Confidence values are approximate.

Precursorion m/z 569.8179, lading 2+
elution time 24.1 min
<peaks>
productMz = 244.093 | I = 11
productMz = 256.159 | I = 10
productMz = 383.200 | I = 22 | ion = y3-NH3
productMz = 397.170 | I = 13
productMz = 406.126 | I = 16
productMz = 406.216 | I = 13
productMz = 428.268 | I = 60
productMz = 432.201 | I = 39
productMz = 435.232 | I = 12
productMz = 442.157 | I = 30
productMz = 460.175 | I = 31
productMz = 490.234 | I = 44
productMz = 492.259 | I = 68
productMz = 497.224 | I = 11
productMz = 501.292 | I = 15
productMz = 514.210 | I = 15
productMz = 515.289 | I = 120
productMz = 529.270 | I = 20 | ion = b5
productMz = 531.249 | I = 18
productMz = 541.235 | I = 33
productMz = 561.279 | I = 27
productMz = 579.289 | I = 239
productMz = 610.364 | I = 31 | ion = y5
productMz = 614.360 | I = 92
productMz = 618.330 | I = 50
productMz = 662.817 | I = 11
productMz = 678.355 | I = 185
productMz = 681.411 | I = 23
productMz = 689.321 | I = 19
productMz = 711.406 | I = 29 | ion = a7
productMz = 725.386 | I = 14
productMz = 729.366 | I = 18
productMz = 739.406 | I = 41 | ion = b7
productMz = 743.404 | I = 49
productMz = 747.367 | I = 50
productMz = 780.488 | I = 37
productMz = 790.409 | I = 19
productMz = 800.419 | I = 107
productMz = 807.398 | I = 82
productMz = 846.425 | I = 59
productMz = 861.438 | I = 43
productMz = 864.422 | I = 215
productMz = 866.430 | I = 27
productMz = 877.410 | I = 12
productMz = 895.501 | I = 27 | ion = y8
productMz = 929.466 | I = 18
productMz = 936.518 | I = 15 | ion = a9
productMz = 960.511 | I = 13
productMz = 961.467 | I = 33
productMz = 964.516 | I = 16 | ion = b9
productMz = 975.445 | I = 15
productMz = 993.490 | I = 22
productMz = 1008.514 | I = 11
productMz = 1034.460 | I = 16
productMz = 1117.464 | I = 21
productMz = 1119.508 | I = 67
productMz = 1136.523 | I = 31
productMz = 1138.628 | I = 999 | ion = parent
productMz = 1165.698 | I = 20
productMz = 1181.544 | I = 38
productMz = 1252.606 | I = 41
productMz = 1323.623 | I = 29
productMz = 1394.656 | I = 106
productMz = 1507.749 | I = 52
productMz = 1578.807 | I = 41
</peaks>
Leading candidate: SRDVAPLPQR, probable
Precursor error: -3.7 ppm; Share of listed intensity explained: 32%; Bonds covered: 4 of 9; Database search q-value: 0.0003; Organism: Homo sapiens; Precursor neutral mass: 1137.621 Da; Order not fixed by the main ion series: S1-R2, D3-A5, P6-L7, P8-Q9
Another precursor seems to contribute: KALAAAGYDVEKNNSR, charge 3, m/z 569.63; its peaks: y4 490.234, y5 618.330, y6 747.367, b9 861.438, b10 960.511, y8 961.467, y10 1181.544, y12 1323.623, y13 1394.656, y14 1507.749

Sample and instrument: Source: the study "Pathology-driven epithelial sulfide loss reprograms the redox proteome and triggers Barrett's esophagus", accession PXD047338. The sample was taken from Homo sapiens. Experimental condition: material: esophageal biopsy. The peptides come from proteins digested with trypsin. Recorded on timsTOF Pro 2.